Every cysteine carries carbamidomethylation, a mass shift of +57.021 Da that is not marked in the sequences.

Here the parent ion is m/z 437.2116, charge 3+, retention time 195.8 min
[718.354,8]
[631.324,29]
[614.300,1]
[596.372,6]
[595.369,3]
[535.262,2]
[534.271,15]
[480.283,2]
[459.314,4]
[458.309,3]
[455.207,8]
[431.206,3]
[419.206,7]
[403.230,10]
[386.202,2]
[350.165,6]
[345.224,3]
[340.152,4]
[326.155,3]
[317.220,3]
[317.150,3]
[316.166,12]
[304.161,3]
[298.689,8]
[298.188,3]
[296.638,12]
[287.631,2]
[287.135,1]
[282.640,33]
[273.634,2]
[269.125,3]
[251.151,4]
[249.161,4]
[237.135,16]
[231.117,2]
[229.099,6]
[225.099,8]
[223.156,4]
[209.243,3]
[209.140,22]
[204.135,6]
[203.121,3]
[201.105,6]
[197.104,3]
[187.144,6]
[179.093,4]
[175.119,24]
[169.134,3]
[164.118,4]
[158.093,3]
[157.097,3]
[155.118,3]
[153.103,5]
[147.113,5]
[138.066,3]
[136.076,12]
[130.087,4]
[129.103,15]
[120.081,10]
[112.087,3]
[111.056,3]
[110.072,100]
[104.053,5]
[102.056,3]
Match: HVMSHSPMVER
How sure: confident, 99%
Modifications: none
Precursor error: +4.8 ppm
Share of listed intensity explained: 64%
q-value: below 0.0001
From protein: Synaptopodin (SYNPO, A0ABI7YHV3)
Location: 535-545
Protein's organism: Felis catus
Measured neutral mass: 1308.613 Da
Fragment matches: 175.119 [y1]; 304.161 [y2]; 403.230 [y3]; 534.271 [y4]; 631.324 [y5]; 316.166 [y5(2+)]; 718.354 [y6]; 237.135 [b2]; 455.207 [b4]; 296.638 [b5(2+)]; 340.152 [b6(2+)]; 158.093 [y1-17]; 287.135 [y2-17]; 386.202 [y3-17]; 614.300 [y5-17]; 419.206 [y7-18(2+)]; 350.165 [b3-18]; 287.631 [b5-18(2+)]; 209.140 [a2]; 431.206 [precursor-18(3+)]; 197.104 [SH-28 internal]; 201.105 [PM-28 internal]; 203.121 [VM-28 internal]; 225.099 [SH internal]; 229.099 [PM internal]; 231.117 [VM internal]; 102.056 [immonium E]; 104.053 [immonium M]; 110.072 [immonium H]; 112.087 [immonium R-17]

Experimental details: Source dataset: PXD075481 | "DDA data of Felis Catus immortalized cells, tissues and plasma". The biological source of the sample is Felis catus. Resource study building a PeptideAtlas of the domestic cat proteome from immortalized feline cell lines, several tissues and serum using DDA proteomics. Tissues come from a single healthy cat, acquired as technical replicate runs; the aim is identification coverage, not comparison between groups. Conditions of this sample: material: brain tissue; health: healthy. The protein sample was treated with trypsin for digestion. Instrument: Q Exactive HF; fragmentation: HCD.